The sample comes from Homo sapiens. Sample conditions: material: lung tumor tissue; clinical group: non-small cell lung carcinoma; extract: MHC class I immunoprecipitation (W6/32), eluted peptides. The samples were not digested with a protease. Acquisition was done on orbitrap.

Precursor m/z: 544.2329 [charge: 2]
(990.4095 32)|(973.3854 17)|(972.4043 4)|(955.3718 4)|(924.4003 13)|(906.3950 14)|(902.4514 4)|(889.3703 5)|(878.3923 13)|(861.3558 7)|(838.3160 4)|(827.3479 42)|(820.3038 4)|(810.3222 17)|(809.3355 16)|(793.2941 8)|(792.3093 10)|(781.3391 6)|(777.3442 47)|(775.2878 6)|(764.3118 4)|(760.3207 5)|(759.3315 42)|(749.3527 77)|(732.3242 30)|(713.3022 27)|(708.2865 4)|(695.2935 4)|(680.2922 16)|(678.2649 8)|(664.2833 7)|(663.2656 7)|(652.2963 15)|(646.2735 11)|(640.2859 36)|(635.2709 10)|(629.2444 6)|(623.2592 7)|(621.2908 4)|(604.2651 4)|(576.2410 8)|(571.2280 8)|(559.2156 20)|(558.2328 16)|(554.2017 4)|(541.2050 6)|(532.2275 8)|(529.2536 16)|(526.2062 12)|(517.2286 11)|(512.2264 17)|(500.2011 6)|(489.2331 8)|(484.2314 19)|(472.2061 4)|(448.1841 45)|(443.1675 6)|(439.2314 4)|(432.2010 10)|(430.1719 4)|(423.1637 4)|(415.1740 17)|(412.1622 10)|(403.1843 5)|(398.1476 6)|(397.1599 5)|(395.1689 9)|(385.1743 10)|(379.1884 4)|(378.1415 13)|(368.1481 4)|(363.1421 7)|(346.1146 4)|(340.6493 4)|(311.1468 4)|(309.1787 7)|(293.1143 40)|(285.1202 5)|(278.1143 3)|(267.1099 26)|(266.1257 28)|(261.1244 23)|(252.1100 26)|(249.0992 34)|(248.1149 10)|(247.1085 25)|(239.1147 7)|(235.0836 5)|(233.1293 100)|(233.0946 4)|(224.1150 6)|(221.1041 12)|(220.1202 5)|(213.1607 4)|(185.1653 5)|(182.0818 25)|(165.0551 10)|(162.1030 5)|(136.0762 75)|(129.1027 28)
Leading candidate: PYNHQHEY, secure, 99%
Modified residues: none
Calculated monoisotopic mass: 1086.4519 Da
Precursor mass error: -0.6 ppm
Explained intensity: 67%
Bonds covered: 7 of 7
Protein: Acyl-CoA 6-desaturase (FADS2, O95864)
Location: 258-265
Taxon: Homo sapiens
Observed mass: 1086.451 Da
Order taken from the database: none
Assigned peaks:
y1: 182.0818
y3: 448.1841
y4: 576.2410
y5: 713.3022
y6: 827.3479
y7: 990.4095
b2: 261.1244
b4: 512.2264
b5: 640.2859
b6: 777.3442
b7: 906.3950
y2-H2O: 293.1143
y3-H2O: 430.1719
y4-H2O: 558.2328
y4-NH3: 559.2156
y5-H2O: 695.2935
y6-H2O: 809.3355
y6-NH3: 810.3222
y7-H2O: 972.4043
y7-NH3: 973.3854
b5-NH3: 623.2592
b6-H2O: 759.3315
b6-NH3: 760.3207
a2: 233.1293
a4: 484.2314
a6: 749.3527
a7: 878.3923
int NH-CO: 224.1150
int HE-CO: 239.1147
int HE-H2O: 249.0992
int NH: 252.1100
int HQ: 266.1257
int HE: 267.1099
int YN: 278.1143
int QHE: 395.1689
int HQH: 403.1843
int YNH: 415.1740
int NHQH: 517.2286
int HQHE: 532.2275
imm Y: 136.0762